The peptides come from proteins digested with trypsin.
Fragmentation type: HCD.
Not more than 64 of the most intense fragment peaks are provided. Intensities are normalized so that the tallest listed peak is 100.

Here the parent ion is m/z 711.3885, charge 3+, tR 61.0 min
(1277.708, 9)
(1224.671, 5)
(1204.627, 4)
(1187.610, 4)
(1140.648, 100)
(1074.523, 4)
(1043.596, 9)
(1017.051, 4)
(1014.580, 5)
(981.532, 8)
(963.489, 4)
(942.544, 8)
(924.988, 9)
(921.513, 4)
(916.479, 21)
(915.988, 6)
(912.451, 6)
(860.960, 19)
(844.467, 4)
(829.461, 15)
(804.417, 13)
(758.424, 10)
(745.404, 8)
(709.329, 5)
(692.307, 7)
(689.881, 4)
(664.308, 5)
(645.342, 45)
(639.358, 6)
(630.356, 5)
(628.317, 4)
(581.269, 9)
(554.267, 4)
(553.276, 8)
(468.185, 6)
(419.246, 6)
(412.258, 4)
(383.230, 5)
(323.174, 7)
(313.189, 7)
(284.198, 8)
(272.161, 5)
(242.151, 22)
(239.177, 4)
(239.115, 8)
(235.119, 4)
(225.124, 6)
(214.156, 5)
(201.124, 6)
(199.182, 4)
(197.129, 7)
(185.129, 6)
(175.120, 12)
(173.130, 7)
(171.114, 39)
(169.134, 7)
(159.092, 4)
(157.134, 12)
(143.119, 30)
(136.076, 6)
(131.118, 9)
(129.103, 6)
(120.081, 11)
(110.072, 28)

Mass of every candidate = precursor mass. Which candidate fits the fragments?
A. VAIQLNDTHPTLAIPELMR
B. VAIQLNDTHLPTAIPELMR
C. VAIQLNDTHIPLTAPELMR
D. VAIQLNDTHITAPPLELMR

The answer is VAIQLNDTHPTLAIPELMR, option A. b and y ions matched to peaks: 20 for A, 18 for B, 16 for C and 15 for D.

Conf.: almost certain, 99%
Peak assignments:
y1	175.120
y3	419.246
y5	645.342
y5²⁺	323.174
y6	758.424
y7	829.461
y8	942.544
y9	1043.596
y10	1140.648
y11	1277.708
y11²⁺	639.358
y12²⁺	689.881
y14²⁺	804.417
y15²⁺	860.960
y16²⁺	924.988
y17²⁺	981.532
y18²⁺	1017.051
b2	171.114
b3	284.198
b4	412.258
y5-NH3	628.317
y11-H2O²⁺	630.356
y16-H2O²⁺	915.988
y16-NH3²⁺	916.479
a2	143.119
int(AI-CO)	157.134
int(AI)	185.129
int(IQ-CO)	214.156
int(HP)	235.119
int(TH)	239.115
int(IQ)	242.151
int(AIQ)	313.189
int(PTLA)	383.230
int(NDTH)	468.185
H immonium	110.072